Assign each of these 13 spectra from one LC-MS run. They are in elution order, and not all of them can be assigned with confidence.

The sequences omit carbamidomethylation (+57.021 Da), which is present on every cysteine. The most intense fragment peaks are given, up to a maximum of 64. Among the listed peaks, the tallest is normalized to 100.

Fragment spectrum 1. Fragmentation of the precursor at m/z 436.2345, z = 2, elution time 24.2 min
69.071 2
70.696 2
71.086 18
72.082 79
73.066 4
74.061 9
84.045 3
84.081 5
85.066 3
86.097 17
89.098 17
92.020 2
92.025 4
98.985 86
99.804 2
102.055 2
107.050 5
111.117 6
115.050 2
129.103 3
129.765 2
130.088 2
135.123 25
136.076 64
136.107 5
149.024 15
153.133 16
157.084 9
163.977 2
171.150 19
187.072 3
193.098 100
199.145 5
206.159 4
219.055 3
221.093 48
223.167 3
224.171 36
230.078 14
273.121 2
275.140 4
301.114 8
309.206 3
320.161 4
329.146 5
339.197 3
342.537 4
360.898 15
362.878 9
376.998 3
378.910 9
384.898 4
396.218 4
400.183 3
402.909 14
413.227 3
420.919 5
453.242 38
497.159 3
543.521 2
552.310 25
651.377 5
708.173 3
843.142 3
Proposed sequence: GYVVGGDAK[Label:13C(6)]
Match confidence: 0.99
Alternatives: none close
Assignments: y1 153.133, y2 224.171, y3 339.197, y4 396.218, y5 453.242, y6 552.310, y7 651.377, b2 221.093, b3 320.161, y1-H2O 135.123, y1-NH3 136.107, y2-H2O 206.159, a2 193.098, internal-GG 115.050, internal-VV-CO 171.150, internal-DA 187.072, internal-VV 199.145, internal-GGD 230.078, internal-GGDA 301.114, internal-VGGD 329.146, Imm-V 72.082, Imm-Y 136.076

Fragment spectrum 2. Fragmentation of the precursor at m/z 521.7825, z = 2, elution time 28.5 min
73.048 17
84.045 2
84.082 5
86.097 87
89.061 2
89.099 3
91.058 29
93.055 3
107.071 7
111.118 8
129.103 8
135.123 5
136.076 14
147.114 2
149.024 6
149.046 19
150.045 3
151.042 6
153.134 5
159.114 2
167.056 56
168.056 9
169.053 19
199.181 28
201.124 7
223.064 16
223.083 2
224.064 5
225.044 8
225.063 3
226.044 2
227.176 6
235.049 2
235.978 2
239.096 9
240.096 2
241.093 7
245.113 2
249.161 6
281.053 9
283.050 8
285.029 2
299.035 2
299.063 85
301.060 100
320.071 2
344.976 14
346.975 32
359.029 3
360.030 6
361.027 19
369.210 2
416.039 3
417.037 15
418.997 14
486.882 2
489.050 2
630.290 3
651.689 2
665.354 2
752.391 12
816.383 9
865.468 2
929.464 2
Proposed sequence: ILSVNM[Oxidation]TDK[Label:13C(6)]
Match confidence: 0.40
Alternatives: none close
Assignments: y1 153.134, y3 369.210, y5 630.290, y7 816.383, y8 929.464, b2 227.176, y1-H2O 135.123, y6-CH4SO 665.354, y7-CH4SO 752.391, a2 199.181, Imm-L/I 86.097

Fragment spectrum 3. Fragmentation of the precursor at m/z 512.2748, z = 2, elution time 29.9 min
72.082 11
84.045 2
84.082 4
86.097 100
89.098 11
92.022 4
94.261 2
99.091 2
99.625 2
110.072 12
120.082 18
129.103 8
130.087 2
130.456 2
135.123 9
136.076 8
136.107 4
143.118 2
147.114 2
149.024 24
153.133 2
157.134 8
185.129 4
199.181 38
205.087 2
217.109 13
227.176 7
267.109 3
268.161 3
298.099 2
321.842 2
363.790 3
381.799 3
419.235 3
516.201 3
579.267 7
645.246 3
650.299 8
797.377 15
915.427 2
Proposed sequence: LIFACHEK[Label:13C(6)]
Match confidence: 0.99
Alternatives: none close
Assignments: y1 153.133, y3 419.235, y4 579.267, y5 650.299, y6 797.377, b2 227.176, y1-H2O 135.123, y1-NH3 136.107, a2 199.181, internal-HE 267.109, internal-CH 298.099, internal-FACH 516.201, Imm-E-H2O 84.045, Imm-L/I 86.097, Imm-H 110.072, Imm-F 120.082

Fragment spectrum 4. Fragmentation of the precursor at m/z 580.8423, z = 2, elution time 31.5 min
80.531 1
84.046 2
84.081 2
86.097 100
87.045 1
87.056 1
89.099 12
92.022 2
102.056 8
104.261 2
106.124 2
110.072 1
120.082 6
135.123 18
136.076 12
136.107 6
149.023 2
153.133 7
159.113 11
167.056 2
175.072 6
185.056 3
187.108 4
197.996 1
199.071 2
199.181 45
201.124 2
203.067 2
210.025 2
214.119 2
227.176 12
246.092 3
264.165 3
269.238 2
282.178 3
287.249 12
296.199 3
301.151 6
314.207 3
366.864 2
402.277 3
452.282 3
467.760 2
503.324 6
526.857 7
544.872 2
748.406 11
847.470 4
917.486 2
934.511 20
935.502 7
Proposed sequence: ILSVNMTDK[Label:13C(6)]K[Label:13C(6)]
Match confidence: 0.99
Alternatives: none close
Assignments: y1 153.133, y2 287.249, y3 402.277, y4 503.324, y6 748.406, y7 847.470, y8 934.511, y8++ 467.760, b2 227.176, b3 314.207, y1-H2O 135.123, y1-NH3 136.107, y2-H2O 269.238, y8-NH3 917.486, b3-H2O 296.199, a2 199.181, internal-SV-CO 159.113, internal-SV 187.108, internal-LS 201.124, internal-VN 214.119, internal-NM 246.092, internal-SVN 301.151, Imm-L/I 86.097, Imm-N 87.056

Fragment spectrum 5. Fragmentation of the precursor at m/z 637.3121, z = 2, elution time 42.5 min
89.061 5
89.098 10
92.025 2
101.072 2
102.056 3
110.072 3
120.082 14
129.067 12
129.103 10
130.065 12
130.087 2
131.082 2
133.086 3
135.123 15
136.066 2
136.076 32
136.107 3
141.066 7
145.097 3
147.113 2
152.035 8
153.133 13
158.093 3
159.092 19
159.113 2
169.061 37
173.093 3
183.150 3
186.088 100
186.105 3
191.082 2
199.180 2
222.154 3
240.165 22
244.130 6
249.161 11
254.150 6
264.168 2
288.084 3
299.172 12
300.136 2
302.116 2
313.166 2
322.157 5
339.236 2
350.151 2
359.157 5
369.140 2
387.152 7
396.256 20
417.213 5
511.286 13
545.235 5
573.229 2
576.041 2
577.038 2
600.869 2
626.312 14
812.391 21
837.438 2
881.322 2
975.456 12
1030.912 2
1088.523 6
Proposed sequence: GQLYWDDGVSK[Label:13C(6)]
Match confidence: 0.99
Alternatives: none close
Assignments: y1 153.133, y2 240.165, y3 339.236, y4 396.256, y5 511.286, y6 626.312, y7 812.391, y8 975.456, b2 186.088, b3 299.172, y1-H2O 135.123, y1-NH3 136.107, y2-H2O 222.154, b2-NH3 169.061, a2 158.093, internal-GVS 244.130, internal-DDG 288.084, internal-WD 302.116, internal-YW-CO 322.157, internal-YW 350.151, internal-DGVS 359.157, internal-DDGV 387.152, Imm-Q 101.072, Imm-Y 136.076, Imm-W 159.092

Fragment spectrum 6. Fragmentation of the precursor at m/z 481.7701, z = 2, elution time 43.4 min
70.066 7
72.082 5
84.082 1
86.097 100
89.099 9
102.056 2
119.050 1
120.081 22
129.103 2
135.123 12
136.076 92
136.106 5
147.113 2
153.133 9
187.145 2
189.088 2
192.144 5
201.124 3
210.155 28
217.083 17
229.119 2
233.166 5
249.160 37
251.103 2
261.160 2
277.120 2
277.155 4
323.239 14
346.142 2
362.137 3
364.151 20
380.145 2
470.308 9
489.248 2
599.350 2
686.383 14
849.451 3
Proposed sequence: LYSEFLGK[Label:13C(6)]
Match confidence: 0.99
Alternatives: none close
Assignments: y1 153.133, y2 210.155, y3 323.239, y4 470.308, y5 599.350, y6 686.383, y7 849.451, b2 277.155, y1-H2O 135.123, y1-NH3 136.106, y2-H2O 192.144, a2 249.160, internal-SE-CO 189.088, internal-SE 217.083, internal-FL-CO 233.166, internal-YS 251.103, internal-FL 261.160, internal-EF 277.120, internal-SEF-H2O 346.142, internal-YSE-H2O 362.137, internal-SEF 364.151, internal-YSE 380.145, Imm-L/I 86.097, Imm-E 102.056, Imm-F 120.081, Imm-Y 136.076

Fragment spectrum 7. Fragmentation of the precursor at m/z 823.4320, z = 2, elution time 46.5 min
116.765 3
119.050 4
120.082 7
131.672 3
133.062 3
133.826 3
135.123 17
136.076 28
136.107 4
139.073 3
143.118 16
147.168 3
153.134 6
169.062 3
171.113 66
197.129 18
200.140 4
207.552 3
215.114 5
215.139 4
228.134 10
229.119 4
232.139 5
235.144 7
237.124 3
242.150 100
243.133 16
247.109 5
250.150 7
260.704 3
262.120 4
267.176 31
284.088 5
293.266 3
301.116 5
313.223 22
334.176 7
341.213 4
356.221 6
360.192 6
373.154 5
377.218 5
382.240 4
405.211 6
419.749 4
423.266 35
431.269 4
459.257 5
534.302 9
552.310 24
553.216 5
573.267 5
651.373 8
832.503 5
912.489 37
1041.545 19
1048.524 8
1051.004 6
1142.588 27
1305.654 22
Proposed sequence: LGAVYTEGGFVEGVNK[Label:13C(6)]
Match confidence: 0.99
Alternatives: none close
Assignments: y1 153.134, y2 267.176, y4 423.266, y5 552.310, y6 651.373, y9 912.489, y10 1041.545, y11 1142.588, y12 1305.654, b2 171.113, b3 242.150, y1-H2O 135.123, y1-NH3 136.107, y2-NH3 250.150, y5-H2O 534.302, a2 143.118, internal-GAV 228.134, internal-VE 229.119, internal-GGF 262.120, internal-AVY 334.176, Imm-F 120.082, Imm-Y 136.076

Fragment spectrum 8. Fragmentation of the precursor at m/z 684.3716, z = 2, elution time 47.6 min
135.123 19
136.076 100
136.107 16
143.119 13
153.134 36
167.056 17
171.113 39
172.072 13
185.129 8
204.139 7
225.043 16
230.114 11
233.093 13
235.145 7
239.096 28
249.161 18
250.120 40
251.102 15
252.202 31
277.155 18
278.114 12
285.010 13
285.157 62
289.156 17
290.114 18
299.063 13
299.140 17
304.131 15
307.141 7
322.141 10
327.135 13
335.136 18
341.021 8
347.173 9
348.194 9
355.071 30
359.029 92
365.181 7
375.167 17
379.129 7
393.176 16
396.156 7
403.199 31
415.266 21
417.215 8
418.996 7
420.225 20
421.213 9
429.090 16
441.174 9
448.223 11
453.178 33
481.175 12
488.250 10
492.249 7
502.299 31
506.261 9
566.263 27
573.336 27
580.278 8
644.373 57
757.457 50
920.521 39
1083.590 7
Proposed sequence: LGNYYIAASYVK[Label:13C(6)]
Match confidence: 0.99
Alternatives: none close
Assignments: y1 153.134, y2 252.202, y3 415.266, y4 502.299, y5 573.336, y6 644.373, y7 757.457, y8 920.521, y9 1083.590, b2 171.113, b3 285.157, b4 448.223, y1-H2O 135.123, y1-NH3 136.107, a2 143.119, a4 420.225, internal-GN 172.072, internal-IA 185.129, internal-AAS 230.114, internal-SY-H2O 233.093, internal-YI-CO 249.161, internal-NY-CO 250.120, internal-SY 251.102, internal-YI 277.155, internal-NY 278.114, internal-YY-CO 299.140, internal-ASY-H2O 304.131, internal-ASY 322.141, internal-YY 327.135, internal-GNY 335.136, internal-YIA 348.194, internal-AASY 393.176, internal-ASYV 421.213, Imm-Y 136.076

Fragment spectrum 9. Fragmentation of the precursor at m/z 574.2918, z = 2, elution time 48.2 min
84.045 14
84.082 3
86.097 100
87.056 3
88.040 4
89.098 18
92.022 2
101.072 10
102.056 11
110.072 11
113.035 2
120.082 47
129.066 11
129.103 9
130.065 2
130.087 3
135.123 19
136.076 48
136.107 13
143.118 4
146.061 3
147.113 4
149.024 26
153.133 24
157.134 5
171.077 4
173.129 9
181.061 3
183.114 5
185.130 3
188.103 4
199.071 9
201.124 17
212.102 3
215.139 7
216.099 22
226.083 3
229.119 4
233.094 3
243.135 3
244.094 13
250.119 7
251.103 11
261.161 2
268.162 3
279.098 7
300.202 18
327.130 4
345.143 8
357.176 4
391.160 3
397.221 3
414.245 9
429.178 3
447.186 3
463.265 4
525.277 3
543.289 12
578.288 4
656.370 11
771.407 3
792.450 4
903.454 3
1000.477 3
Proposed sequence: TNEFLENFK[Label:13C(6)]
Match confidence: 0.99
Alternatives: none close
Assignments: y1 153.133, y2 300.202, y3 414.245, y4 543.289, y5 656.370, b2 216.099, b3 345.143, y1-H2O 135.123, y1-NH3 136.107, y3-NH3 397.221, y4-H2O 525.277, b2-NH3 199.071, b3-H2O 327.130, a2 188.103, internal-LE-CO 215.139, internal-NE-H2O 226.083, internal-LE 243.135, internal-NE 244.094, internal-FL 261.161, internal-LEN 357.176, internal-NEF 391.160, Imm-E-H2O 84.045, Imm-L/I 86.097, Imm-N 87.056, Imm-E 102.056, Imm-F 120.082

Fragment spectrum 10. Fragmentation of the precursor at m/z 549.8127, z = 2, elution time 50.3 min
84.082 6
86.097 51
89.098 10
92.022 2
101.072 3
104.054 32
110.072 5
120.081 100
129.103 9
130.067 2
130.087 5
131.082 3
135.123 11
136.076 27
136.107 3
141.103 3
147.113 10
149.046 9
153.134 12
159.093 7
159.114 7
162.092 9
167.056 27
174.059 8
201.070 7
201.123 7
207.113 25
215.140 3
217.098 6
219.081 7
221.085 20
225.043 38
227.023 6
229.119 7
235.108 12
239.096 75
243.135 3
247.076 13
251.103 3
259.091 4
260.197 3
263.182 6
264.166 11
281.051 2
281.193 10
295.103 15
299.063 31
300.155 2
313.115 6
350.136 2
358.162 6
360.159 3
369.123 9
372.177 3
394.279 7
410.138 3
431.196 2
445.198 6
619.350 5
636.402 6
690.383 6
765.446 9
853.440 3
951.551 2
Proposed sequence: FSVEEIIQK[Label:13C(6)]
Match confidence: 0.95
Alternatives: none close
Assignments: y1 153.134, y2 281.193, y3 394.279, y5 636.402, y6 765.446, y8 951.551, b2 235.108, y1-H2O 135.123, y1-NH3 136.107, y2-H2O 263.182, y2-NH3 264.166, b2-H2O 217.098, a2 207.113, internal-VEE 358.162, internal-EEI 372.177, internal-SVEE 445.198, Imm-L/I 86.097, Imm-Q 101.072, Imm-F 120.081

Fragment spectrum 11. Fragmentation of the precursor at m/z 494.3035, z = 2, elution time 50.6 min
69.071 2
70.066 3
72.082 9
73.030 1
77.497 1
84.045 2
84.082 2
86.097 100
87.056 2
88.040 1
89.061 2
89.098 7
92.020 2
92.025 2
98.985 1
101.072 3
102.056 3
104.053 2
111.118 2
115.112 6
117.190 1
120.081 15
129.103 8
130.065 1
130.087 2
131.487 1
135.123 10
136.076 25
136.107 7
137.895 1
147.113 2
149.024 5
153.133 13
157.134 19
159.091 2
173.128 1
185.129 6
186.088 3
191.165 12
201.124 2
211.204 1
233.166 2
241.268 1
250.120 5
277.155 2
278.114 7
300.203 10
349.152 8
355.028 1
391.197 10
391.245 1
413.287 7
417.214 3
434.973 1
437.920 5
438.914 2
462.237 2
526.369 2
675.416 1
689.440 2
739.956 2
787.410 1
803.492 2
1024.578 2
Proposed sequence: SNFIIFLK[Label:13C(6)]
Match confidence: 0.40
Alternatives: none close
Assignments: y1 153.133, y3 413.287, y4 526.369, b3 349.152, b4 462.237, y1-H2O 135.123, y1-NH3 136.107, Imm-L/I 86.097, Imm-N 87.056, Imm-F 120.081

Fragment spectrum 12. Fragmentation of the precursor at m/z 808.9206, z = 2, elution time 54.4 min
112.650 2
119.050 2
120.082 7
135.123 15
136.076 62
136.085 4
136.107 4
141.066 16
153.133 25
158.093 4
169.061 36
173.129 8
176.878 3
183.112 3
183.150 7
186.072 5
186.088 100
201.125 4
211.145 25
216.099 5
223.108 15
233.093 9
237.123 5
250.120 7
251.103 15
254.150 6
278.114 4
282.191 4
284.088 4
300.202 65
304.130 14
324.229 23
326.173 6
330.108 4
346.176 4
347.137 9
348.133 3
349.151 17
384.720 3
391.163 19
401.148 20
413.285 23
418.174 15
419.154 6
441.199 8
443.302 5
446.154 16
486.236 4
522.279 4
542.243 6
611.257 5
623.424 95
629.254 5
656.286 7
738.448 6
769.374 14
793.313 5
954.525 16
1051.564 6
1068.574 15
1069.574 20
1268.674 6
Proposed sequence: ANYSLNTDDPLIFK[Label:13C(6)]
Match confidence: 0.99
Alternatives: none close
Assignments: y1 153.133, y2 300.202, y3 413.285, y5 623.424, y6 738.448, y8 954.525, y9 1068.574, y11 1268.674, b2 186.088, b3 349.151, y1-H2O 135.123, y1-NH3 136.107, y2-H2O 282.191, b2-NH3 169.061, b4-H2O 418.174, b4-NH3 419.154, a2 158.093, internal-SL-CO 173.129, internal-SL-H2O 183.112, internal-PL-CO 183.150, internal-SL 201.125, internal-PL 211.145, internal-NT 216.099, internal-YS-CO 223.108, internal-YS-H2O 233.093, internal-NY-CO 250.120, internal-YS 251.103, internal-NY 278.114, internal-PLI 324.229, internal-DPL 326.173, internal-DDPL 441.199, internal-NTDD 446.154, Imm-F 120.082, Imm-Y 136.076

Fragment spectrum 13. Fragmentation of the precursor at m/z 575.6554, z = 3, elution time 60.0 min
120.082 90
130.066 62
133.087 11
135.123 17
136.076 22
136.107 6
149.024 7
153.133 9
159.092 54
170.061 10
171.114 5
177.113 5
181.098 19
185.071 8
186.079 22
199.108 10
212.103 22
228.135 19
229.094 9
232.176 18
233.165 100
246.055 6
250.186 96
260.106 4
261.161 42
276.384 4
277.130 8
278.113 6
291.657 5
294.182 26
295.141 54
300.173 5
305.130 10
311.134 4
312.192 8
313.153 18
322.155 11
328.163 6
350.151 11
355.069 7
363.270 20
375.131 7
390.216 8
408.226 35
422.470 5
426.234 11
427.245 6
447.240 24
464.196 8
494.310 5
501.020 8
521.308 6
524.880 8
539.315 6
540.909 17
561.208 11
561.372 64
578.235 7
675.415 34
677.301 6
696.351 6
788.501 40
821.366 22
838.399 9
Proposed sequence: FIWYNNVINPTLPK[Label:13C(6)]
Match confidence: 0.99
Alternatives: none close
Assignments: y1 153.133, y2 250.186, y3 363.270, y5 561.372, y6 675.415, y7 788.501, b2 261.161, b3 447.240, y1-H2O 135.123, y1-NH3 136.107, y2-H2O 232.176, b6-NH3 821.366, a2 233.165, internal-PT-CO 171.114, internal-PT-H2O 181.098, internal-PT 199.108, internal-NP 212.103, internal-IN 228.135, internal-NN 229.094, internal-YN 278.113, internal-PTL-H2O 294.182, internal-NPT-H2O 295.141, internal-IW 300.173, internal-PTL 312.192, internal-NPT 313.153, internal-WY-CO 322.155, internal-NNV 328.163, internal-WY 350.151, internal-INPT 426.234, internal-WYN 464.196, internal-WYNN 578.235, Imm-F 120.082, Imm-Y 136.076, Imm-W 159.092

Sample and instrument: Species of origin: Mus musculus. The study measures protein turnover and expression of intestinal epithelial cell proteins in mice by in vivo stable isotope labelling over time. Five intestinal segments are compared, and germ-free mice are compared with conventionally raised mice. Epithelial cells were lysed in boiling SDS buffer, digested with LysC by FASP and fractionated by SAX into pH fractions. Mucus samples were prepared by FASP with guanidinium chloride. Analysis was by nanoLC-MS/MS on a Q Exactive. Spectra were acquired by HCD fragmentation.